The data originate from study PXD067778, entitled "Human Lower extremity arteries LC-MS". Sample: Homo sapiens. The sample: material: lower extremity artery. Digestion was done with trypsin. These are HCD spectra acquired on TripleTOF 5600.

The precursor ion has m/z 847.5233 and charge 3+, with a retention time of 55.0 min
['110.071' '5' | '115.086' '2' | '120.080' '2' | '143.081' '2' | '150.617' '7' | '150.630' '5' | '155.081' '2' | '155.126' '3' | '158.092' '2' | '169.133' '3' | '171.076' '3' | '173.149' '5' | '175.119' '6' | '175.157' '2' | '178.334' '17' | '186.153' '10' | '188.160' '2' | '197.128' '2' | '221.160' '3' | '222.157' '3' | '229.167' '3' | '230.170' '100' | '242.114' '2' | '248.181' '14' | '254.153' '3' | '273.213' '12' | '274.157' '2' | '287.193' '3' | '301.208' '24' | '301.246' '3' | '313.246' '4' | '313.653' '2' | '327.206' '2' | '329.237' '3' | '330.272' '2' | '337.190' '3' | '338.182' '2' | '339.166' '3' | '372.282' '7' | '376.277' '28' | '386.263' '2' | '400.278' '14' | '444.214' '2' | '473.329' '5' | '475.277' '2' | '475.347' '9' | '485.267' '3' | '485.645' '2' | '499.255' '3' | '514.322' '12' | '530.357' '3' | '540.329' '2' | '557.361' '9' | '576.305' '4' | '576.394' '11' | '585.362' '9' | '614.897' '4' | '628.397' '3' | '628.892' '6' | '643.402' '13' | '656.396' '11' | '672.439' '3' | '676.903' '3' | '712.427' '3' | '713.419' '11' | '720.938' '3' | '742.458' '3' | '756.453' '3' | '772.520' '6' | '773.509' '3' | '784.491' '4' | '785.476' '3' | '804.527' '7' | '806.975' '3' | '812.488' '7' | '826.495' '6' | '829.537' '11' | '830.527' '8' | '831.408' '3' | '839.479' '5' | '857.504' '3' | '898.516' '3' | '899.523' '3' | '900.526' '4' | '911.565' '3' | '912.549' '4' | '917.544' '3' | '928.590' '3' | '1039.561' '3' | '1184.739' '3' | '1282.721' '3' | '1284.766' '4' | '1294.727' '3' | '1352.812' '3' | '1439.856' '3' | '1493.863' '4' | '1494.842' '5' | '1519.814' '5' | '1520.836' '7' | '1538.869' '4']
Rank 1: [TMT6plex]-AVNAAGVSK[TMT6plex]PSATVGPVTVK[TMT6plex]
Confidence: 90%
Next best: none
PTMs: a TMT 6/10/11-plex tag on the N-terminus, a TMT 6/10/11-plex tag on K9 and a TMT 6/10/11-plex tag on K20
Elemental formula: C105[13C]12H201N26[15N]3O32
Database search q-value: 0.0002
Protein match: Titin (TTN, Q8WZ42)
Location: 17020-17039
Organism: Homo sapiens
Fragment matches: 230.170 = whole tag, 376.277 = y1, 301.208 = b1, 400.278 = b2, 514.322 = b3, 273.213 = a1, 576.394 = y3, 713.419 = b6, 829.537 = y6, 656.396 = b5, 475.347 = y2, 557.361 = a4, 585.362 = b4, 812.488 = b7, 372.282 = a2, 628.892 = b9++, 772.520 = y5, 1284.766 = y11, 784.491 = a7, 900.526 = b8 iso1, 806.975 = b13++, 628.397 = a5, 756.453 = b12++, 899.523 = b8, 720.938 = b11++, 254.153 = int. VGP, 712.427 = b11-NH3++